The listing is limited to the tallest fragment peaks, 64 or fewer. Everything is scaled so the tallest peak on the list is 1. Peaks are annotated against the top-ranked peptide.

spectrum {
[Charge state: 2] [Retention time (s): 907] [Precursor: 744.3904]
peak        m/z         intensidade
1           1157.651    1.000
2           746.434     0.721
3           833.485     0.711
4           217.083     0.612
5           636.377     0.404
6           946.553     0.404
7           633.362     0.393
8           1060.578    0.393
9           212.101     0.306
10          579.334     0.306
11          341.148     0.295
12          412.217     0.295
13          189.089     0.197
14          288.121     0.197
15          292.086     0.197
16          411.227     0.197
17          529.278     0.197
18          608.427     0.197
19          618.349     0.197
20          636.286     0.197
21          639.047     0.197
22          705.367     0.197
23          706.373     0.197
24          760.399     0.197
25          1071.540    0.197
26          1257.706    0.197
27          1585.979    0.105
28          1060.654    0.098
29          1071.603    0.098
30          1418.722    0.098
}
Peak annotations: y6 at 633.362 | y7 at 746.434 | y8 at 833.485 | y9 at 946.553 | y11 at 1157.651 | y11^2+ at 579.334 | b2 at 217.083 | a2 at 189.089 | internal GET at 288.121 | internal ENP at 341.148
Proposed sequence: SENPNLSIGETAKK, probability 0.90
Modified residues: none
Intensity explained: 54%
Backbone bonds with an ion: 6 of 13
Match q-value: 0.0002

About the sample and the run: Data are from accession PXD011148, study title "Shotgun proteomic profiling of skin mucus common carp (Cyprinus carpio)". The specimen is from Cyprinus carpio. Sample conditions: material: skin mucus; treatment: Ichthyophthirius multifiliis exposure by cohabitation; time: 9 days post-exposure; group: exposed 9 days. Protease: trypsin. Tandem mass spectra were obtained on TripleTOF 5600.